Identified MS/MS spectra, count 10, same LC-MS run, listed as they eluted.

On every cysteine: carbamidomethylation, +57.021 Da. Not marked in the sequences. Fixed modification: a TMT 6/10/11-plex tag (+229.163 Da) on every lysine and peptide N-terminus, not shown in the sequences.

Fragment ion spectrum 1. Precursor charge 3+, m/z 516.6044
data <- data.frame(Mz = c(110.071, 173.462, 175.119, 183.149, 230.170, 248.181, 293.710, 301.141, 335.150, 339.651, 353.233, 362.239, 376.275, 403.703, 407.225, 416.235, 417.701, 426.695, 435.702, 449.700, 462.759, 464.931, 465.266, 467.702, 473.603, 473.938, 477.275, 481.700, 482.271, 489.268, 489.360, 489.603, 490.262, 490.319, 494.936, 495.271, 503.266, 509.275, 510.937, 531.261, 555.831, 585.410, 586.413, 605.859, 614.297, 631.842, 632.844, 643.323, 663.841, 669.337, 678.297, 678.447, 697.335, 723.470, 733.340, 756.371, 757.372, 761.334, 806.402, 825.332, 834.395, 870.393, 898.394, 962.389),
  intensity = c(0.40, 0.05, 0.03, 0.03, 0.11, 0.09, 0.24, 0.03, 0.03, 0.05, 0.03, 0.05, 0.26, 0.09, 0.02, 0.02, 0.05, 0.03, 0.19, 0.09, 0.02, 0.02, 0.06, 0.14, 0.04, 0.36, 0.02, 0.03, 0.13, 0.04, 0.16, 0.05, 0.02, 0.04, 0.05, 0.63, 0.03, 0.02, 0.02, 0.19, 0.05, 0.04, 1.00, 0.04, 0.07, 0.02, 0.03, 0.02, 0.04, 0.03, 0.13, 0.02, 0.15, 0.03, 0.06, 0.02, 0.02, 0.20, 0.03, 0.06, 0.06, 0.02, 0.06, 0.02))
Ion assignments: 376.275: y1 +K | 489.360: y2 +L | 586.413: y3 +P | 293.710: y3 2+ | 723.470: y4 +H | 362.239: y4 2+ | 509.275: y6 2+ +M[Oxidation]M[Oxidation] | 416.235: b2 +GE | 531.261: b3 +D | 678.297: b4 +M[Oxidation] | 825.332: b5 +M[Oxidation] | 962.389: b6 +H | 481.700: b6 2+ | 477.275: y6-CH4SO 2+ | 614.297: b4-CH4SO | 761.334: b5-CH4SO | 898.394: b6-CH4SO | 503.266: a3 | 495.271: p-CH4SO 3+ | 110.071: H immonium | 230.170: intact tag
Sequence: GEDM[Oxidation]M[Oxidation]HPLK
Probability correct: 99%
PTMs: oxidation on M4 and oxidation on M5 | Elemental formula: C60[13C]8H112N14[15N]2O20S2 | Cleavages seen: 7 of 8

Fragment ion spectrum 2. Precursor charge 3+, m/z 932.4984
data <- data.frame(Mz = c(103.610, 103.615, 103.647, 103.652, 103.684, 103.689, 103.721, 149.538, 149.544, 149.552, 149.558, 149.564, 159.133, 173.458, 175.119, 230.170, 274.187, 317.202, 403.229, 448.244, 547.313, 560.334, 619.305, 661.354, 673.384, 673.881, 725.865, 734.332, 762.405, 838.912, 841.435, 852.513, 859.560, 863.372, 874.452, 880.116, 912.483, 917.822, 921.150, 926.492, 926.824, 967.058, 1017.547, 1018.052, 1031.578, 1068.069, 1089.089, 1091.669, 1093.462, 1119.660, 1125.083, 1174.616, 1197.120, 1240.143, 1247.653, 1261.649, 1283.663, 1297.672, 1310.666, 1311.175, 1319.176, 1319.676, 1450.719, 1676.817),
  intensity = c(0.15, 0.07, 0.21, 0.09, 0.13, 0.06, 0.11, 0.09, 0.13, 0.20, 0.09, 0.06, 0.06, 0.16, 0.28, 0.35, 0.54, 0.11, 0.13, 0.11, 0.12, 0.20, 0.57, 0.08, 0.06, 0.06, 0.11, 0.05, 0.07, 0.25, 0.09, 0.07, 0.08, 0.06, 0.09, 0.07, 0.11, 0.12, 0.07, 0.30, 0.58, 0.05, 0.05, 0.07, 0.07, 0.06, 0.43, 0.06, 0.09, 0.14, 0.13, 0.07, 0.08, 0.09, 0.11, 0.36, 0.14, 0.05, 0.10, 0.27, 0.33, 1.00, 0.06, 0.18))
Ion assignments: 175.119: y1 +R | 274.187: y2 +V | 403.229: y3 +E | 619.305: y5 +SE | 734.332: y6 +D | 863.372: y7 +E | 1093.462: y9 +TE | 1450.719: y10 +K | 725.865: y10 2+ | 1676.817: y12 +PE | 838.912: y12 2+ | 1017.547: y13 2+ +K | 1068.069: y14 2+ +T | 1125.083: y15 2+ +N | 1174.616: y16 2+ +V | 1240.143: y17 2+ +M | 317.202: b1 +S | 448.244: b2 +M | 547.313: b3 +V | 661.354: b4 +N | 762.405: b5 +T | 1119.660: b6 +K | 560.334: b6 2+ | 673.384: b8 2+ +PE | 967.058: b11 2+ +KTE | 1031.578: b12 2+ +E | 1089.089: b13 2+ +D | 1197.120: b15 2+ +SE | 1261.649: b16 2+ +E | 1311.175: b17 2+ +V | 1091.669: a6 | 926.492: p-H2O 3+ | 926.824: p-NH3 3+ | 230.170: intact tag | 673.881: b8 2+ iso1 | 1018.052: y13 2+ iso1
Sequence: SMVNTKPEKTEEDSEEVR
Probability correct: 99%
PTMs: only the fixed ones | Elemental formula: C109[13C]12H202N27[15N]3O42S | Cleavages seen: 14 of 17

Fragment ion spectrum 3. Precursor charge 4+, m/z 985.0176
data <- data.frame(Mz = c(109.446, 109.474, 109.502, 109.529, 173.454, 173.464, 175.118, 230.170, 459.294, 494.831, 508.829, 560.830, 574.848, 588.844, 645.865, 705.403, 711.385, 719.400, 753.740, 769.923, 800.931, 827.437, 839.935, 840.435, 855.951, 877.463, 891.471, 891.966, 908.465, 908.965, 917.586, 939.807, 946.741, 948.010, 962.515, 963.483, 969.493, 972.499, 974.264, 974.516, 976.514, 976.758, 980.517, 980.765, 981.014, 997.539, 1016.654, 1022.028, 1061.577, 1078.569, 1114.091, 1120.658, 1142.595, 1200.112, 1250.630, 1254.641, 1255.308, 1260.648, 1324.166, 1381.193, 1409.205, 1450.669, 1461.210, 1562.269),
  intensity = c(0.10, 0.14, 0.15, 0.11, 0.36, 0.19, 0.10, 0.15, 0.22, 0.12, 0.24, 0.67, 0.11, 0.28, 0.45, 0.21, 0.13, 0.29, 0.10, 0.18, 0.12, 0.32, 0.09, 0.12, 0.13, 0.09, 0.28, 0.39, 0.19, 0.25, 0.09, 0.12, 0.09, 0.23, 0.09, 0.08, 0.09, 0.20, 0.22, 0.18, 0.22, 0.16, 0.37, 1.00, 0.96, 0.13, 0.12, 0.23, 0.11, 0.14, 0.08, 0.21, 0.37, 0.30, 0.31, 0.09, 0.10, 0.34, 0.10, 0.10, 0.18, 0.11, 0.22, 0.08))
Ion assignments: 175.118: y1 +R | 1120.658: y8 | 560.830: y8 2+ | 711.385: y10 2+ +WD | 839.935: y12 2+ +QE | 908.465: y13 2+ +H | 972.499: y14 2+ +Q | 1022.028: y15 2+ +V | 1078.569: y16 2+ +L | 1114.091: y17 2+ +A | 1142.595: y18 2+ +G | 1200.112: y19 2+ +D | 1250.630: y20 2+ +T | 1324.166: y21 2+ +F | 1381.193: y22 2+ +N | 1461.210: y23 2+ +C | 917.586: b4 | 459.294: b4 2+ | 1016.654: b5 +V | 508.829: b5 2+ | 588.844: b6 2+ +C | 645.865: b7 2+ +N | 719.400: b8 2+ +F | 769.923: b9 2+ +T | 827.437: b10 2+ +D | 855.951: b11 2+ +G | 891.471: b12 2+ +A | 948.010: b13 2+ +L | 997.539: b14 2+ +V | 1061.577: b15 2+ +Q | 753.740: b16 3+ +H | 1409.205: b20 2+ | 939.807: b20 3+ | 963.483: y14-H2O 2+ | 980.517: p-H2O 4+ | 980.765: p-NH3 4+ | 230.170: intact tag | 840.435: y12 2+ iso1 | 891.966: b12 2+ iso1 | 908.965: y13 2+ iso1 | 981.014: p-NH3 4+ iso1
Sequence: KTQTVCNFTDGALVQHQEWDGKESTITR
Probability correct: 99%
PTMs: only the fixed ones | Elemental formula: C162[13C]12H277N44[15N]3O54S | Cleavages seen: 16 of 27

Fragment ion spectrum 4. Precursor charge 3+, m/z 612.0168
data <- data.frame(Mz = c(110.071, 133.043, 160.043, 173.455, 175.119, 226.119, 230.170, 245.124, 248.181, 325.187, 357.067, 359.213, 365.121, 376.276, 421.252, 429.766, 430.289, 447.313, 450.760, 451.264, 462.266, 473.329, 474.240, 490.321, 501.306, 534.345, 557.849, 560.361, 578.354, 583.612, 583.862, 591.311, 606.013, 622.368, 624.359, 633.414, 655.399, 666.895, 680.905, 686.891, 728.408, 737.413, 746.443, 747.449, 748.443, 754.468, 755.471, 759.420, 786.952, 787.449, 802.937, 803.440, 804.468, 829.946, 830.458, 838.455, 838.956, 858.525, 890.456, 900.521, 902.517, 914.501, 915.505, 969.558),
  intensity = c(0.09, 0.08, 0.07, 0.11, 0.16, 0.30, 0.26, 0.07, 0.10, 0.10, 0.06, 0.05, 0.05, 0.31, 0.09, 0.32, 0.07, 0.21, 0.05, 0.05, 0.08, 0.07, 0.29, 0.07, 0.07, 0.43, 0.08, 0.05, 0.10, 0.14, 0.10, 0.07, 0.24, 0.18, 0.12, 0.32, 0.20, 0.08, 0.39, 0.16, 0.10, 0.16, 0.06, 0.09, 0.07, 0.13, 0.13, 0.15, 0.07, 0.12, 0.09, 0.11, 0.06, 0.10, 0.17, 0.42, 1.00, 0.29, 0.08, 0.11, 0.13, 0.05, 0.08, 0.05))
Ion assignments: 175.119: y1 +R | 462.266: y4 +TVS | 591.311: y5 +E | 890.456: y8 +GLE | 624.359: y9 2+ +K | 680.905: y10 2+ +L | 359.213: b1 +E | 474.240: b2 +D | 501.306: b5 2+ +LKG | 557.849: b6 2+ +L | 622.368: b7 2+ +E | 686.891: b8 2+ +E | 737.413: b9 2+ +T | 786.952: b10 2+ +V | 830.458: b11 2+ +S | 245.124: y2-NH3 | 728.408: b9-H2O 2+ | 606.013: p-H2O 3+ | 230.170: intact tag | 787.449: b10 2+ iso1
Sequence: EDLKGLEETVSR
Probability correct: 99%
PTMs: only the fixed ones | Elemental formula: C73[13C]8H138N18[15N]2O27 | Cleavages seen: 11 of 11

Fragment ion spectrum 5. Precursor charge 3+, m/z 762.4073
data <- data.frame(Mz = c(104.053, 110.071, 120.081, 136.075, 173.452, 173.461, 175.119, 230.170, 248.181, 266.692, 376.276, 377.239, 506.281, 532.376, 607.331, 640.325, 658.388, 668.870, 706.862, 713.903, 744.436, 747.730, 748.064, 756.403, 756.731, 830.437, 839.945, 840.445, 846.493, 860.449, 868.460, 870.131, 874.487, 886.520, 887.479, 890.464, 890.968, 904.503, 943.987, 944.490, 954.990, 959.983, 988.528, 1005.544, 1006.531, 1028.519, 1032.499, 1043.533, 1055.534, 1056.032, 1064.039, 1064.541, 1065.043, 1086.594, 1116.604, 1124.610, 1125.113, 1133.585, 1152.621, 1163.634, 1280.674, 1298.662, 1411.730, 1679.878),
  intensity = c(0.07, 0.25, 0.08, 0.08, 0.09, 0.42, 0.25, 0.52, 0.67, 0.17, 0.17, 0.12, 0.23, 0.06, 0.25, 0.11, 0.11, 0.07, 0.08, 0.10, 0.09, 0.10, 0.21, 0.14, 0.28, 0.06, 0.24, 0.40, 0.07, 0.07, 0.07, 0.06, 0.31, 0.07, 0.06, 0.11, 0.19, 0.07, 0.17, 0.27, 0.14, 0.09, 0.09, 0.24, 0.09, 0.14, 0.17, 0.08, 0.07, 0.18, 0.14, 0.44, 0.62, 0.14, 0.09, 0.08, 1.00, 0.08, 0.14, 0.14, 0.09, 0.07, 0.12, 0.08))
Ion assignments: 175.119: y1 +R | 532.376: y2 +K | 266.692: y2 2+ | 904.503: y5 +NEE | 1152.621: y7 +FT | 1411.730: y9 +MQ | 839.945: y12 2+ +PGI | 890.464: y13 2+ +T | 954.990: y14 2+ +E | 377.239: b1 +F | 506.281: b2 +E | 607.331: b3 +T | 874.487: b6 +PGI | 1133.585: b8 +MQ | 887.479: y5-NH3 | 988.528: y6-NH3 | 846.493: a6 | 756.403: p-H2O 3+ | 756.731: p-NH3 3+ | 104.053: M immonium | 120.081: F immonium | 230.170: intact tag | 840.445: y12 2+ iso1 | 890.968: y13 2+ iso1
Sequence: FETPGIMQFTNEEKR
Probability correct: 99%
PTMs: only the fixed ones | Elemental formula: C96[13C]8H163N23[15N]2O30S | Cleavages seen: 8 of 14

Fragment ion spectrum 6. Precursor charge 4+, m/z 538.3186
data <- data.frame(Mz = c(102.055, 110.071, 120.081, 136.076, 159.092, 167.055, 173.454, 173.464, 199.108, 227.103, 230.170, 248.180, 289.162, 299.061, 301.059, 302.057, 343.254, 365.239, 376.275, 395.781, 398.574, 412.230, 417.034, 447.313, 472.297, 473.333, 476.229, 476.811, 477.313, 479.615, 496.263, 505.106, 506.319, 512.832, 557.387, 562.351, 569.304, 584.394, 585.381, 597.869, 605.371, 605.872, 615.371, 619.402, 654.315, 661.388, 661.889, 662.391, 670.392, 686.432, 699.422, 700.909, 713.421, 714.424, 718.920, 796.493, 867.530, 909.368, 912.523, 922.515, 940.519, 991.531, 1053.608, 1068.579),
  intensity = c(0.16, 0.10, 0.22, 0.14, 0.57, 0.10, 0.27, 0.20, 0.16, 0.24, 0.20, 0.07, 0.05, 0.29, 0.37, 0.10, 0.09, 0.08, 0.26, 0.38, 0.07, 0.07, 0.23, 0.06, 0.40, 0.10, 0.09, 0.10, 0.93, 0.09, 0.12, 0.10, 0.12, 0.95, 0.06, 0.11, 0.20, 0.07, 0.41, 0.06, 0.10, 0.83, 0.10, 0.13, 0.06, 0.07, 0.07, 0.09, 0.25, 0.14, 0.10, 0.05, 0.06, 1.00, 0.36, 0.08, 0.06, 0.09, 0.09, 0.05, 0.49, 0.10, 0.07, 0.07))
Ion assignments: 376.275: y1 +K | 395.781: y3 2+ +GK | 477.313: y4 2+ +Y | 512.832: y5 2+ +A | 605.872: y6 2+ +W | 670.392: y7 2+ +E | 718.920: y8 2+ +P | 479.615: y8 3+ | 343.254: b1 +L | 472.297: b2 +E | 585.381: b3 +I | 714.424: b4 +E | 940.519: b6 +PE | 661.388: y7-H2O 2+ | 922.515: b6-H2O | 557.387: a3 | 686.432: a4 | 912.523: a6 | 199.108: internal EP-CO | 227.103: internal EP | 102.055: E immonium | 136.076: Y immonium | 159.092: W immonium | 230.170: intact tag | 661.889: y7-H2O 2+ iso1 | 662.391: y7-H2O 2+ iso2
Sequence: LEIEPEWAYGKK
Probability correct: 99%
PTMs: only the fixed ones | Elemental formula: C93[13C]12H163N18[15N]3O26 | Cleavages seen: 10 of 11

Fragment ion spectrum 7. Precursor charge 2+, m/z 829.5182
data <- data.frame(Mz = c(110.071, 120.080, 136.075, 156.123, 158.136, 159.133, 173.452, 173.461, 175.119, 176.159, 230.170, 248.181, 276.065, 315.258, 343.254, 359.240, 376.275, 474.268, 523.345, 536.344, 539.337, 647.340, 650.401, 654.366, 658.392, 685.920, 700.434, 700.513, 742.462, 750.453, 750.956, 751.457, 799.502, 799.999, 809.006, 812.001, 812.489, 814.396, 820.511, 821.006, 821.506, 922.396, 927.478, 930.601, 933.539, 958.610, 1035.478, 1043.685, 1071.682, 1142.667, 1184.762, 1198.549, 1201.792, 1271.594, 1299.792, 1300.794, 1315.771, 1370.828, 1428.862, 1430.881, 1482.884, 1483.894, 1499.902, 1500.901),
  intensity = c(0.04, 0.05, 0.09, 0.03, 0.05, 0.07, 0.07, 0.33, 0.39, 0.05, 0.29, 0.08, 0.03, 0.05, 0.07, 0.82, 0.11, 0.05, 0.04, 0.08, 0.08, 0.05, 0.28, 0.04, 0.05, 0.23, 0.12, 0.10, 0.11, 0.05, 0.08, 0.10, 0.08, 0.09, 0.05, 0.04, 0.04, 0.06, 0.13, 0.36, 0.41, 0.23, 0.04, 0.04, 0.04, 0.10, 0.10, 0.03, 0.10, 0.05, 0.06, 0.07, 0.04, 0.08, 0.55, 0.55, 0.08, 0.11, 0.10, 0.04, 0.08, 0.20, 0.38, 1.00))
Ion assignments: 175.119: y1 +R | 359.240: y3 +AI | 474.268: y4 +D | 700.434: y6 +LI | 1315.771: y9 +KEE | 658.392: y9 2+ | 343.254: b1 +L | 700.513: b2 +K | 1071.682: b5 +EEL | 536.344: b5 2+ | 1184.762: b6 +I | 1299.792: b7 +D | 650.401: b7 2+ | 1370.828: b8 +A | 685.920: b8 2+ | 742.462: b9 2+ +I | 315.258: a1 | 1043.685: a5 | 820.511: p-H2O 2+ | 821.006: p-NH3 2+ | 230.170: intact tag | 821.506: p-NH3 2+ iso1 | 1300.794: b7 iso1
Sequence: LKEELIDAIR
Probability correct: 99%
PTMs: only the fixed ones | Elemental formula: C69[13C]8H134N16[15N]2O21 | Cleavages seen: 8 of 9

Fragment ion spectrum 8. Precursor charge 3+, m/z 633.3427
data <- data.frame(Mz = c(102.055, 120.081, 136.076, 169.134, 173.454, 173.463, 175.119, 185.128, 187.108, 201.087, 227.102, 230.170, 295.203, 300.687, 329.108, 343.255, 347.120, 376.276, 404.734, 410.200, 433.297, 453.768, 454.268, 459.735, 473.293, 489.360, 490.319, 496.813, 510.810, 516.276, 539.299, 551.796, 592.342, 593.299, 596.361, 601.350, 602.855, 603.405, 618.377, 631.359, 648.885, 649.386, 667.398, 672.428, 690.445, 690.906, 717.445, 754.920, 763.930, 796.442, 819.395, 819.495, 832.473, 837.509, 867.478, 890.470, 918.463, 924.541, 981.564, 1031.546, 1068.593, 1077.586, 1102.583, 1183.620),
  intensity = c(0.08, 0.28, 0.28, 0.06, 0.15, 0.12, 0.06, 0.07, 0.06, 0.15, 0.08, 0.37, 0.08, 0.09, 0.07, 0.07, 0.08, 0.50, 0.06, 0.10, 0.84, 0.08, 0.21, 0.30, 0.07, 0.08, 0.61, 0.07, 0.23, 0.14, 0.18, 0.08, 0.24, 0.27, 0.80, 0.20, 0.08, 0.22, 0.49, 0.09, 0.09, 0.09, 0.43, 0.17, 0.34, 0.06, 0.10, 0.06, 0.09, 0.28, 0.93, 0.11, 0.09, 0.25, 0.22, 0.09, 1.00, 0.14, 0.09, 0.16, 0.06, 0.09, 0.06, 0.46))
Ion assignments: 376.276: y1 +K | 433.297: y2 +G | 596.361: y3 +Y | 667.398: y4 +A | 796.442: y5 +E | 867.478: y6 +A | 593.299: b3 +MMT | 819.395: b5 +PE | 918.463: b6 +V | 1031.546: b7 +L | 1102.583: b8 +A | 649.386: y4-H2O | 890.470: a6 | 185.128: internal LA | 201.087: internal AE | 227.102: internal PE | 102.055: E immonium | 136.076: Y immonium | 230.170: intact tag
Sequence: MMTPEVLAEAYGK
Probability correct: 99%
PTMs: only the fixed ones | Elemental formula: C79[13C]8H142N16[15N]2O24S2 | Cleavages seen: 9 of 12

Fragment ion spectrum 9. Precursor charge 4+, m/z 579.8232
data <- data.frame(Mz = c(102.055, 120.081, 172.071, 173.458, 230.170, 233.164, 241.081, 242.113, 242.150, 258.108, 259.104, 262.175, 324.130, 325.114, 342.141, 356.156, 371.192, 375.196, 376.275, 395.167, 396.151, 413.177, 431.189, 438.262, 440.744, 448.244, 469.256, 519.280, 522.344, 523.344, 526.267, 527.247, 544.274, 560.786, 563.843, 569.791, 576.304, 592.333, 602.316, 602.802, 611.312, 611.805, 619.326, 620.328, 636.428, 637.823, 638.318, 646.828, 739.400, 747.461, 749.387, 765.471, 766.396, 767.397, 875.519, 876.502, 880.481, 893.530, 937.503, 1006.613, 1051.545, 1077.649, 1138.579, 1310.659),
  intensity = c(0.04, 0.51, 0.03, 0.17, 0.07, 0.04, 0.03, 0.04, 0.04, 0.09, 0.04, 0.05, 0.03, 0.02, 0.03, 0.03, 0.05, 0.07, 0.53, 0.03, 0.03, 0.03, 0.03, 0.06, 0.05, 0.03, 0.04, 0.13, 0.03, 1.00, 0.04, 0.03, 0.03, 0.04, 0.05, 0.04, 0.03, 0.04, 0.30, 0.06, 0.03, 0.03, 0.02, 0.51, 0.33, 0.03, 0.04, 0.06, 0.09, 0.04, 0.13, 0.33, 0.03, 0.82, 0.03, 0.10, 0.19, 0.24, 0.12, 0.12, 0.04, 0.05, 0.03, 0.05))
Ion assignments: 376.275: y1 +K | 523.344: y2 +F | 262.175: y2 2+ | 636.428: y3 +L | 765.471: y4 +E | 893.530: y5 +Q | 1006.613: y6 +I | 1077.649: y7 +A | 448.244: b2 +MS | 519.280: b3 +A | 620.328: b4 +T | 767.397: b5 +F | 880.481: b6 +I | 937.503: b7 +G | 1051.545: b8 +N | 1138.579: b9 +S | 1310.659: b11 +TA | 747.461: y4-H2O | 875.519: y5-H2O | 876.502: y5-NH3 | 438.262: y5-H2O 2+ | 602.316: b4-H2O | 749.387: b5-H2O | 592.333: a4 | 739.400: a5 | 172.071: internal GN | 242.150: internal IQ | 258.108: internal QE | 259.104: internal GNS | 371.192: internal IQE | 102.055: E immonium | 120.081: F immonium | 230.170: intact tag
Sequence: MSATFIGNSTAIQELFK
Probability correct: 90%
Alternatives: M[Oxidation]AATFIGNSTAIQELFK (5%)
PTMs: only the fixed ones | Elemental formula: C99[13C]8H172N22[15N]2O30S | Cleavages seen: 15 of 16

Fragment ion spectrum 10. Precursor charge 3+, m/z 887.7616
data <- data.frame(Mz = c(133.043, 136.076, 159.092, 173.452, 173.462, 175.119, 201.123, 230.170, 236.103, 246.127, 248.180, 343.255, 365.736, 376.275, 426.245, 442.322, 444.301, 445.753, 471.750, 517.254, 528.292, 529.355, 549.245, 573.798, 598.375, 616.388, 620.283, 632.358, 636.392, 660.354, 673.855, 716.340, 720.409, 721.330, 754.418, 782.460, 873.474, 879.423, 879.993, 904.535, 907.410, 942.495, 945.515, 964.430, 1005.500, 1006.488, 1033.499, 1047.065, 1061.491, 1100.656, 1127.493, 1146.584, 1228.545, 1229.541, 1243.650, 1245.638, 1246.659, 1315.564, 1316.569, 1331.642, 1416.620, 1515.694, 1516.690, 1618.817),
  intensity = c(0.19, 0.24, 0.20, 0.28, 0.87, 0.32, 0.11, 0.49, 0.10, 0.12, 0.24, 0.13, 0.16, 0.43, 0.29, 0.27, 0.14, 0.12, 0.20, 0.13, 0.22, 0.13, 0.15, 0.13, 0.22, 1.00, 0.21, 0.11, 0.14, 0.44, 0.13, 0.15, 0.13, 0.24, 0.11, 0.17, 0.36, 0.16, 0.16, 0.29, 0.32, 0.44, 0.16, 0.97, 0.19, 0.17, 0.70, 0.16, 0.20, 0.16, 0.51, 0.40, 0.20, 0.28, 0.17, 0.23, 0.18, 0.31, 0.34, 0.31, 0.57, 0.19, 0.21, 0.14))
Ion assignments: 175.119: y1 +R | 549.245: y4 +NME | 620.283: y5 +A | 721.330: y6 +T | 907.410: y7 +W | 964.430: y8 +G | 1127.493: y9 +Y | 1228.545: y10 +T | 1315.564: y11 +S | 1416.620: y12 +T | 1515.694: y13 +V | 343.255: b1 +L | 442.322: b2 +V | 529.355: b3 +S | 616.388: b4 +S | 873.474: b6 +PC | 1033.499: b7 +C | 1146.584: b8 +I | 598.375: b4-H2O | 1005.500: a7 | 201.123: internal VT | 133.043: C(cam) immonium | 136.076: Y immonium | 159.092: W immonium | 230.170: intact tag | 1229.541: y10 iso1 | 1316.569: y11 iso1 | 1516.690: y13 iso1
Sequence: LVSSPCCIVTSTYGWTANMER
Probability correct: 99%
PTMs: only the fixed ones | Elemental formula: C111[13C]4H182N29[15N]O36S3 | Cleavages seen: 17 of 20

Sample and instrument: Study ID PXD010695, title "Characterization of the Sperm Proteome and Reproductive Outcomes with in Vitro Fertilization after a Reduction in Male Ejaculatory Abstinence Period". Biological source: Homo sapiens. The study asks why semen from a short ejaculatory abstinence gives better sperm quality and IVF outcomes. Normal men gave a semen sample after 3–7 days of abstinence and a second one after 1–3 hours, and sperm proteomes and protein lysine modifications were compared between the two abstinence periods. Conditions of this sample: material: sperm from semen; clinical group: normal. The proteins underwent trypsin digestion. Tandem mass spectra were obtained on Orbitrap Fusion by means of HCD fragmentation.